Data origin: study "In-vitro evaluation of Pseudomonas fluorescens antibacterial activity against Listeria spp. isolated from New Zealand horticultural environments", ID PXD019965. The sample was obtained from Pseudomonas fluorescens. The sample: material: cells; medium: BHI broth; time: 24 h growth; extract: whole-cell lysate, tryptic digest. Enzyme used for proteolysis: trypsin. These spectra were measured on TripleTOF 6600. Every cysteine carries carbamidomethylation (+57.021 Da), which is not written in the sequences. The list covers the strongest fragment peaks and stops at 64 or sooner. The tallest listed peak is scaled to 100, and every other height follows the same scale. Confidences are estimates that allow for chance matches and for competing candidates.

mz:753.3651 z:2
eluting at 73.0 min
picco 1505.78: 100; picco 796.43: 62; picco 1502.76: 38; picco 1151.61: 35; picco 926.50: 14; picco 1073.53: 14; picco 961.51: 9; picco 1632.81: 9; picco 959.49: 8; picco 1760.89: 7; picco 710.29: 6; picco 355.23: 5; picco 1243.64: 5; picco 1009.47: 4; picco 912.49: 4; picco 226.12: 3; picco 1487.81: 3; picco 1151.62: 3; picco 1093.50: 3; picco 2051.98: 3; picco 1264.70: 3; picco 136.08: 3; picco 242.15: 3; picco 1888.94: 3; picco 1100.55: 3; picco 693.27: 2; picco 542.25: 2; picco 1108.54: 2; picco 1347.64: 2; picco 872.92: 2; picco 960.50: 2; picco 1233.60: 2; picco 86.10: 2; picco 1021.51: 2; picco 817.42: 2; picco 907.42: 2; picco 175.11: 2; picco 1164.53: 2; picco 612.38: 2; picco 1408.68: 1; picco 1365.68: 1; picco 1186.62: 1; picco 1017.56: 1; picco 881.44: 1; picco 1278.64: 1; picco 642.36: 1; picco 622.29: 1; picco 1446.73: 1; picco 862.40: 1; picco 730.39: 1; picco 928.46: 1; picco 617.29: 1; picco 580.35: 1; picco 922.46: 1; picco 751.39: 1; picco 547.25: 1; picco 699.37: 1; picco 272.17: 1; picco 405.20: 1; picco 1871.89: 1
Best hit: MMGLNYPGGPEIAR, 99%
Modifications: none
Theoretical neutral mass: 1504.7167 Da
Precursor mass error: -0.7 ppm
Share of listed intensity explained: 26%
Bonds covered: 7 of 13
Protein match: tRNA N6-adenosine threonylcarbamoyltransferase (tsaD, C3K338)
Order not fixed by the main ion series: G9-R14
Peak annotations: immonium L/I = 86.10, immonium Y = 136.08, b5+ = 547.25, y6+ = 642.36, b6-NH3+ = 693.27, y7+ = 699.37, b6+ = 710.29, y8+ = 796.43, y9+ = 959.49, y10+ = 1073.53, y11+ = 1186.62, y12+ = 1243.64
Probable second peptide in the scan: QLLPQPVNEALQR (2+), giving b2+ = 242.15, b3+ = 355.23, b5+ = 580.35, y8+ = 926.50, y10+ = 1151.61, y11+ = 1264.70